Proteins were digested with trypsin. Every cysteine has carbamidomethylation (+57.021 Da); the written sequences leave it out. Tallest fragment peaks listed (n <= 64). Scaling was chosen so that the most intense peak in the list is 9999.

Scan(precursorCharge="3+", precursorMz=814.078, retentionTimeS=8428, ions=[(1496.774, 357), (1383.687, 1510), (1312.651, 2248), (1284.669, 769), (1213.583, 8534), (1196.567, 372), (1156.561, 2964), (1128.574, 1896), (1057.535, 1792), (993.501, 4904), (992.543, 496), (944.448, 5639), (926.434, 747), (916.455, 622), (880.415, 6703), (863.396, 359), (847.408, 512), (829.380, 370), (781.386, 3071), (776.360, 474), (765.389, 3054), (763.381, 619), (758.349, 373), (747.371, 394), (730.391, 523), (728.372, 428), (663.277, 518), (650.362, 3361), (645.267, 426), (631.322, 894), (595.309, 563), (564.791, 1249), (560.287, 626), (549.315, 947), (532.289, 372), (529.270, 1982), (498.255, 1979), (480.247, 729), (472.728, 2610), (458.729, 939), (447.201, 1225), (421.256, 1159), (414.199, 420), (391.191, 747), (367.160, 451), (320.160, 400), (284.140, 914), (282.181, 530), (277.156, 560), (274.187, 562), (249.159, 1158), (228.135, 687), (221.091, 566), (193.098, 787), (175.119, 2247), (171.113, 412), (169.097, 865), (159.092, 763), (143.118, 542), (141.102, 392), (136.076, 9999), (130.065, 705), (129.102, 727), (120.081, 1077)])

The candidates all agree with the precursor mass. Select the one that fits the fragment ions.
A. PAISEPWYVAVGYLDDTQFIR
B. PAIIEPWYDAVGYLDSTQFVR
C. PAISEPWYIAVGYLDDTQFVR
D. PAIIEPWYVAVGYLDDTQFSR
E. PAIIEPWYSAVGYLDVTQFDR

C - PAISEPWYIAVGYLDDTQFVR. Matching b and y ions: 8 for A, 12 for B, 22 for C, 3 for D and 13 for E.

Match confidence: 99%
Marked peaks: imm Y (136.076), y10 (1213.583), y7 (880.415), b8 (944.448), y8 (993.501), y5 (650.362), b7 (781.386), y6 (765.389), y9 (1156.561), y11 (1312.651), y1 (175.119), b5 (498.255), b10 (1128.574), b9 (1057.535), y12 (1383.687), int PWY (447.201), y3 (421.256), int YI-CO (249.159), imm F (120.081), y4 (549.315), int PW (284.140), int PWYIA (631.322), b2 (169.097), int GY-CO (193.098), b12 (1284.669), imm W (159.092), b8-H2O (926.434), b5-H2O (480.247), int AVG (228.135), int PWYI (560.287), a8 (916.455), b7-H2O (763.381), int GY (221.091), b6 (595.309), y2 (274.187), int YI (277.156), int AV-CO (143.118), b3 (282.181), int PWYIAV (730.391), int AV (171.113), int VGY (320.160), y6-H2O (747.371), a2 (141.102), y4-NH3 (532.289), y10-NH3 (1196.567), y7-NH3 (863.396), y13 (1496.774)